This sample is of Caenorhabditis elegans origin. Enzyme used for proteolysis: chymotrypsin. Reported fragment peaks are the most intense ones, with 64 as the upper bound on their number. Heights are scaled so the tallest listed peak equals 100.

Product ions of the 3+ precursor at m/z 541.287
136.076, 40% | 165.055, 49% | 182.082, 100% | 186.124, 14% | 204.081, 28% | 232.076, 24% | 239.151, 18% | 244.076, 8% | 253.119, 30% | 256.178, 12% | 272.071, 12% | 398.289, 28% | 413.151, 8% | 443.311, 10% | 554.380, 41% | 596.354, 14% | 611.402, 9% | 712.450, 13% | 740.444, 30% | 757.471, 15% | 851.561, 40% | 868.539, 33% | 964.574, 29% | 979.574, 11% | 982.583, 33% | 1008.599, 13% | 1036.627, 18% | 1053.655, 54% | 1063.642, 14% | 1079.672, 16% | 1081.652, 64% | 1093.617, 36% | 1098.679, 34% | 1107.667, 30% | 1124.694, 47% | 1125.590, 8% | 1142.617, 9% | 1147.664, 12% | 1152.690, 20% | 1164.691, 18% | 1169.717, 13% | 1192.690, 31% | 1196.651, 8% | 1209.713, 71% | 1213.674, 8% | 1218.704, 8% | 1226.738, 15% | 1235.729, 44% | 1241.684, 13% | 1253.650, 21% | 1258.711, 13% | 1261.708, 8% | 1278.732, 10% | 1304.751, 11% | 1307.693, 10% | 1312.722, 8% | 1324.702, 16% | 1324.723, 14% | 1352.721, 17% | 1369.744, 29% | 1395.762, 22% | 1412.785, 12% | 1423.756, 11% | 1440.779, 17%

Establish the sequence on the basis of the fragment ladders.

The precursor has m/z 541.287 and charge 3+, which gives a neutral mass of 1620.839 Da.

y series, C-terminal residue first, counted from water plus a proton (19.018):
y1 182.082: +163.064 = Y
y2 253.119: +71.037 = A
y3 413.151: +160.032 = C(+57.02)
Gap from the last y ion to MH+: 1208.70 = a stretch that the mass alone does not identify

Start at 1.007 (a proton) and follow the b series from the N-terminus:
b2 256.178: +255.171 = a gap (could be R + V, in either order)
b ion 554.380: +298.202 = a stretch that the mass alone does not identify
b ion 611.402: +57.022 = G
b ion 740.444: +129.042 = E
b ion 868.539: +128.095 = K
b ion 982.583: +114.044 = N
b ion 1081.652: +99.069 = V
b ion 1209.713: +128.061 = Q
b ion 1369.744: +160.031 = C(+57.02)
b ion 1440.779: +71.035 = A
Remaining mass between the last b ion and MH+ - H2O: 163.06 = Y

From these steps alone: {255.171}{298.202}GEKNVQC[+57.0215]AY.

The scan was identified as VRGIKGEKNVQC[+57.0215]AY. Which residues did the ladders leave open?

- VR: calculated 255.170, observed 255.171
- GIK: calculated 298.200, observed 298.202
The peptide's calculated mass is 1620.841 Da.

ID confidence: 0.99
Labelled peaks: 182.08 [y1] | 253.12 [y2] | 413.15 [y3] | 256.18 [b2] | 554.38 [b5] | 611.40 [b6] | 740.44 [b7] | 868.54 [b8] | 982.58 [b9] | 1081.65 [b10] | 1209.71 [b11] | 1369.74 [b12] | 1440.78 [b13] | 239.15 [b2-NH3] | 964.57 [b9-H2O] | 1063.64 [b10-H2O] | 1192.69 [b11-NH3] | 596.35 [b11-H2O++] | 1352.72 [b12-NH3] | 1423.76 [b13-NH3] | 712.45 [a7] | 1053.66 [a10] | 1412.79 [a13] | 186.12 [int(KG)] | 204.08 [int(C[+57.0215]A-CO)] | 232.08 [int(C[+57.0215]A)] | 136.08 [imm. Y]